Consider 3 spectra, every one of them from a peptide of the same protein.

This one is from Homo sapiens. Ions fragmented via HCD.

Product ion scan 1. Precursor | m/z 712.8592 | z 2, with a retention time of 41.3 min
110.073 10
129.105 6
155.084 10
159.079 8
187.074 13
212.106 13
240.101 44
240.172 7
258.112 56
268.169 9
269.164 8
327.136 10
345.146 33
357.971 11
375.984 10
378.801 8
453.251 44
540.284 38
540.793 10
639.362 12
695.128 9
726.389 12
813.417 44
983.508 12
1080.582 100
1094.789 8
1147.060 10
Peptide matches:
- (ac)-GSASPGLSSVSPSHL [0.99]
Assignments:
m/z 110.073: H immonium
m/z 155.084: internal-PG
m/z 159.079: a2
m/z 187.074: b2
m/z 240.101: b3-H2O
m/z 258.112: b3
m/z 268.169: internal-PGL
m/z 269.164: y2
m/z 327.136: b4-H2O
m/z 345.146: b4
m/z 453.251: y4
m/z 540.284: y5
m/z 540.793: y11(2+)
m/z 726.389: y7
m/z 813.417: y8
m/z 1080.582: y11

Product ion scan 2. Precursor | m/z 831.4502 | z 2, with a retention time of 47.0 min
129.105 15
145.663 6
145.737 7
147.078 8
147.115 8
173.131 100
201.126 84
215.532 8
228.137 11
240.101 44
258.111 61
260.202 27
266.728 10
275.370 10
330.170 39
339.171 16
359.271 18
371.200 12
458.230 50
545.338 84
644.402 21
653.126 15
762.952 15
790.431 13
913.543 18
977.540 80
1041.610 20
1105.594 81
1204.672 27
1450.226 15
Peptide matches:
- SLEQVQSM(ox)VVGEVLK [0.99]
Assignments:
m/z 129.105: y1-H2O
m/z 147.115: y1
m/z 173.131: a2
m/z 201.126: b2
m/z 228.137: internal-QV
m/z 240.101: internal-EQ-H2O
m/z 258.111: internal-EQ
m/z 260.202: y2
m/z 330.170: b3
m/z 359.271: y3
m/z 371.200: internal-LEQ
m/z 458.230: b4
m/z 545.338: y5
m/z 644.402: y6
m/z 913.543: y9-CH4SO
m/z 977.540: y9
m/z 1041.610: y10-CH4SO
m/z 1105.594: y10
m/z 1204.672: y11

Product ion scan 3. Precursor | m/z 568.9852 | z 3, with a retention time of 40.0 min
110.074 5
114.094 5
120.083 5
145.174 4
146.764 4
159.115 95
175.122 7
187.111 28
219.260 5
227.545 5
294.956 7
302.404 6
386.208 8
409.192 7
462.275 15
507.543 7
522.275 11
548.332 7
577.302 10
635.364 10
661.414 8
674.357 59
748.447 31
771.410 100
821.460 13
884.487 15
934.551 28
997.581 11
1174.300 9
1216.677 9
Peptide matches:
- SVSPSHLLLPPDTVSR [0.99]
Assignments:
m/z 110.074: H immonium
m/z 159.115: a2
m/z 175.122: y1
m/z 187.111: b2
m/z 386.208: y7(2+)
m/z 409.192: internal-SPSH
m/z 462.275: y4
m/z 577.302: y5
m/z 661.414: internal-PSHLLL
m/z 674.357: y6
m/z 771.410: y7
m/z 821.460: b8
m/z 934.551: b9
m/z 997.581: y9

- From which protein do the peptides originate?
  SAM pointed domain-containing Ets transcription factor (SPDEF, O95238).

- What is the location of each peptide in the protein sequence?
  GSASPGLSSVSPSHL (2-16), SVSPSHLLLPPDTVSR (10-25), SLEQVQSMVVGEVLK (118-132).

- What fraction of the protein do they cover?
  The peptides include 39 of the 335 residues of the protein (12%).